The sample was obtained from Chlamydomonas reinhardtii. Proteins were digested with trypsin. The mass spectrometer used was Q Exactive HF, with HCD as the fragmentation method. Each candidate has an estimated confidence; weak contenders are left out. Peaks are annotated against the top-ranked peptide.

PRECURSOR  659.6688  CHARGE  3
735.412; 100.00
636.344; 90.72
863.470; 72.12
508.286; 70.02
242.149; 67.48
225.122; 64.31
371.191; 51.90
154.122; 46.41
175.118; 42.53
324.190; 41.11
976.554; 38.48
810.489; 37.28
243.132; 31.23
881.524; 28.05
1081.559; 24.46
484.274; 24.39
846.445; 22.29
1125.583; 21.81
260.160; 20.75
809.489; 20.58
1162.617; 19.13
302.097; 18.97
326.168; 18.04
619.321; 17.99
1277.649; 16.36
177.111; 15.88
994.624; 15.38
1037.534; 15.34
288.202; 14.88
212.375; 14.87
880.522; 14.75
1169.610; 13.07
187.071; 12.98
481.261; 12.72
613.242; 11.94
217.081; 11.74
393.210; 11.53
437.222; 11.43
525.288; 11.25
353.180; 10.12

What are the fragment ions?
- 175.118: y1 +R
- 288.202: y2 +L
- 508.286: y4 +GY
- 636.344: y5 +Q
- 735.412: y6 +V
- 863.470: y7 +Q
- 976.554: y8 +L
- 1162.617: y10 +GE
- 1277.649: y11 +D
- 243.132: b2 +(ac)-SI
- 371.191: b3 +Q
- 484.274: b4 +L
- 619.321: y5-NH3
- 846.445: y7-NH3
- 225.122: b2-H2O
- 353.180: b3-H2O
- 187.071: internal GE
- 217.081: internal SE
- 242.149: internal IQ
- 302.097: internal EDG

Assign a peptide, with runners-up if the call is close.
(ac)-SIQLSEDGELQVQGYLR
P(correct): 0.99

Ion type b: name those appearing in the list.
b2, b3 and b4.

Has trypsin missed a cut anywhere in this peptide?
None were missed.

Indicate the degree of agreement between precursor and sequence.
The calculated m/z equals 659.6690; accordingly, the error equals -0.3 ppm.